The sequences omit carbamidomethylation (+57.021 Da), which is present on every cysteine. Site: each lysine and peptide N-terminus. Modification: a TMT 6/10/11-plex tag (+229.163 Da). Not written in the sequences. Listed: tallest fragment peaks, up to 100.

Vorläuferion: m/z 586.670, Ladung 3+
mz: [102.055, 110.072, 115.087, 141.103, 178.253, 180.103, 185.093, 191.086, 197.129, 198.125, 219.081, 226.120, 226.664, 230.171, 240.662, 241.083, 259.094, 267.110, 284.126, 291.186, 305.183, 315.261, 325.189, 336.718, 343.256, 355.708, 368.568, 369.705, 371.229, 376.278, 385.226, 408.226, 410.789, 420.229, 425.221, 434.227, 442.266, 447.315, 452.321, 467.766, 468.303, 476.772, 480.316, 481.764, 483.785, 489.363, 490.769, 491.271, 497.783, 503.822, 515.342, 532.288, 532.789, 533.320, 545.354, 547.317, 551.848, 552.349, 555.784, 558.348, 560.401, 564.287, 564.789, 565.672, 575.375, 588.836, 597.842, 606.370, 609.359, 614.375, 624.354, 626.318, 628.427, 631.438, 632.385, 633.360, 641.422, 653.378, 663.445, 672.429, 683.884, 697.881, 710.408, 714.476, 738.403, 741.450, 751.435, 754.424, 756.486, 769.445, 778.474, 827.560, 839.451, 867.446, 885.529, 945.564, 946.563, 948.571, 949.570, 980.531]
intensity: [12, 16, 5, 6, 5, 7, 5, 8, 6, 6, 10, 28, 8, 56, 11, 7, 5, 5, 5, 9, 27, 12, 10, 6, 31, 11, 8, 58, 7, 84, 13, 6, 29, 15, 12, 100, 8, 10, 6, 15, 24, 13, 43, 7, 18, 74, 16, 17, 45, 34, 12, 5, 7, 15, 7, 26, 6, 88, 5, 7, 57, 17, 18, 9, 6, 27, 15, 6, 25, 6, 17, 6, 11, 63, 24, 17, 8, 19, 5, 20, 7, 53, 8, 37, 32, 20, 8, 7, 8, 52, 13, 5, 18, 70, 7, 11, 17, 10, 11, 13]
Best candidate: IHEEEIM(ox)AALK
Probability correct: 99%
Other possibilities: n/a
Modified residues: oxidation on M7 | Elemental formula: C72[13C]8H134N16[15N]2O23S | Explained intensity: 52% | Bond coverage: 10 of 10 | Protein match: Aldehyde dehydrogenase (Dhaf_2181, B8FSK4) | Protein positions: 39-49 | Residues whose order the peaks leave open: none
Peak labels: 102.055 Imm-E | 110.072 Imm-H | 191.086 int(M(ox)A-CO) | 219.081 int(M(ox)A) | 230.171 intact tag | 240.662 b2++ | 241.083 int(EE-H2O) | 259.094 int(EE) | 267.110 int(HE) | 305.183 b3++ | 315.261 a1 | 343.256 b1 | 369.705 b4++ | 376.278 y1 | 425.221 b5-H2O++ | 434.227 b5++ | 452.321 a2 | 480.316 b2 | 481.764 b6-H2O++ | 489.363 y2 | 490.769 b6++ | 491.271 b6++ iso1 | 560.401 y3 | 564.287 b7++ | 564.789 b7++ iso1 | 609.359 b3 | 626.318 b9-H2O++ | 631.438 y4 | 710.408 a4 | 714.476 y5-CH4SO | 738.403 b4 | 778.474 y5 | 827.560 y6-CH4SO | 839.451 a5 | 867.446 b5 | 980.531 b6

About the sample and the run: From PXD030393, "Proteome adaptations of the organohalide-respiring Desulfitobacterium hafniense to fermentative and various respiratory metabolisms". The sample originates from Desulfitobacterium hafniense DCB-2. Experimental condition: strain: DCB-2; material: cells; extract: OFF-Gel peptide fraction; fraction: 03. The enzyme used for digestion was trypsin. Acquired on Orbitrap Fusion Lumos with HCD.